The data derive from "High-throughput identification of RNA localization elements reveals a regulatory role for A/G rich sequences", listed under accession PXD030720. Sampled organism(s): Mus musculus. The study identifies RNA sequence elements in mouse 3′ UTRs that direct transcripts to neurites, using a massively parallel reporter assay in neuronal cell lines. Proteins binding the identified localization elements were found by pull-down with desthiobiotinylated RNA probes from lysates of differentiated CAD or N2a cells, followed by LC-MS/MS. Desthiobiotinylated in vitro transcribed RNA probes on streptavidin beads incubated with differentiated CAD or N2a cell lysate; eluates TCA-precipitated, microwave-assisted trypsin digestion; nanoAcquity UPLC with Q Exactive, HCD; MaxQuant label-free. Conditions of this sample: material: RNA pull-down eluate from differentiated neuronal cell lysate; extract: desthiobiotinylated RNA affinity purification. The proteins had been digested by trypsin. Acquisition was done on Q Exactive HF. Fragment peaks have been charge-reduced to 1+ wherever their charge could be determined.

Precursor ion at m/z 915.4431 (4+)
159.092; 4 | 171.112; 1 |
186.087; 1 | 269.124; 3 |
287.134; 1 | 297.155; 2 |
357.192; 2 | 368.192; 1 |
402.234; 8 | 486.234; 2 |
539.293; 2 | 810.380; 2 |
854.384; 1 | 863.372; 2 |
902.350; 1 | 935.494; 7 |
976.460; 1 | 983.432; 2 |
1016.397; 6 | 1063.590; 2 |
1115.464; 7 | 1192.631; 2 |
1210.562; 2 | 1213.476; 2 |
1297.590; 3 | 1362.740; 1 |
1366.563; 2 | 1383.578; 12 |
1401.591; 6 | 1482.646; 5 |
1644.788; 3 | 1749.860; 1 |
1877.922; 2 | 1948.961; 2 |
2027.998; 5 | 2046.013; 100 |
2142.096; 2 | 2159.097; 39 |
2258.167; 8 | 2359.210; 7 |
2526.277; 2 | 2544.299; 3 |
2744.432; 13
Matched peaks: y(4) at 402.234, y(5) +H at 539.293, y(9) at 935.494, y(10) +K at 1063.590, y(11) +E at 1192.631, y(13) +GI at 1362.740, y(16) +EEE at 1749.860, y(17) +Q at 1877.922, y(18) +A at 1948.961, y(19) +P at 2046.013, y(20) +I at 2159.097, y(21) +V at 2258.167, y(22) +T at 2359.210, y(24) +GQ at 2544.299, b(2) +VA at 171.112, b(3) +W at 357.192, b(4) +E at 486.234, b(8) at 902.350, b(9) +N at 1016.397, b(10) +V at 1115.464, b(13) +GQT at 1401.591, y(19)-18 at 2027.998, y(24)-18 at 2526.277, b(13)-18 at 1383.578, b(14)-18 at 1482.646, GQ internal at 186.087, GQT-18 internal at 269.124, GQT internal at 287.134, PAQ internal at 297.155, Imm-W at 159.092
Assignment: VAWEDGDENVGQTVIPAQEEEGIEKPAEVHPTGK
ID confidence: 99%
Modifications: none
Theoretical neutral mass: 3657.7435 Da
Mass error: -0.0 ppm
Share of listed intensity explained: 87%
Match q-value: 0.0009
Source protein: DDRGK domain-containing protein 1 (Ddrgk1, Q80WW9)
Species: Mus musculus
Observed mass: 3657.743 Da